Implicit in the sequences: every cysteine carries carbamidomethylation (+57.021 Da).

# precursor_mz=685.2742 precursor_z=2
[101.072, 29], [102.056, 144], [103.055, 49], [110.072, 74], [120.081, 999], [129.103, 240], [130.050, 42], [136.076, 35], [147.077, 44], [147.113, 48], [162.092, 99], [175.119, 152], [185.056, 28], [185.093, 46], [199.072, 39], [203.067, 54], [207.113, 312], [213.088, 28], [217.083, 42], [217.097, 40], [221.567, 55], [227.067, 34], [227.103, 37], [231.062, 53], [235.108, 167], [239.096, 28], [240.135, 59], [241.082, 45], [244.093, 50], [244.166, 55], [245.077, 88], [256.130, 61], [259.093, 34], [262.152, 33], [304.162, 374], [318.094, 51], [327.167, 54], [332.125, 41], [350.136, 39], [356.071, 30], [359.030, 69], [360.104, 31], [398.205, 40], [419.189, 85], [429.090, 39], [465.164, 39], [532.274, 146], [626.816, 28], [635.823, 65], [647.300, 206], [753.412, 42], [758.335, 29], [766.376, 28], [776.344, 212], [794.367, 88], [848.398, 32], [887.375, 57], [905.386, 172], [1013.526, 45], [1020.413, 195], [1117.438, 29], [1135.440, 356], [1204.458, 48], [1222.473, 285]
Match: FSDDEEDLDER, confident, 99%
PTMs: none
Elemental formula: C55H80N14O27
Precursor mass error: +1.5 ppm
Matched intensity: 73%
Bond coverage: 10 of 10
Protein match: Protein LRATD1 (LRATD1, Q96KN4)
Neutral mass: 1368.534 Da
Peak annotations: 120.081 [F immonium], 304.162 [y2], 1135.440 [y9], 207.113 [a2], 1222.473 [y10], 776.344 [y6], 647.300 [y5], 1020.413 [y8], 905.386 [y7], 235.108 [b2], 175.119 [y1], 532.274 [y4], 102.056 [E immonium], 245.077 [internal DE], 419.189 [y3], 887.375 [y7-H2O], 203.067 [internal SD], 231.062 [internal DD], 318.094 [internal SDD], 1204.458 [y10-H2O], 241.082 [internal EE-H2O], 217.083 [internal DE-CO], 332.125 [b3-H2O], 217.097 [b2-H2O], 350.136 [b3], 465.164 [b4], 227.067 [internal DE-H2O], 259.093 [internal EE], 360.104 [internal DDE], 758.335 [y6-H2O], 1117.438 [y9-H2O], 185.056 [internal SD-H2O]

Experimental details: Sample from Homo sapiens. The sample: material: bladder tissue; method: LC-MS/MS, Q Exactive HF. Fragmentation | HCD.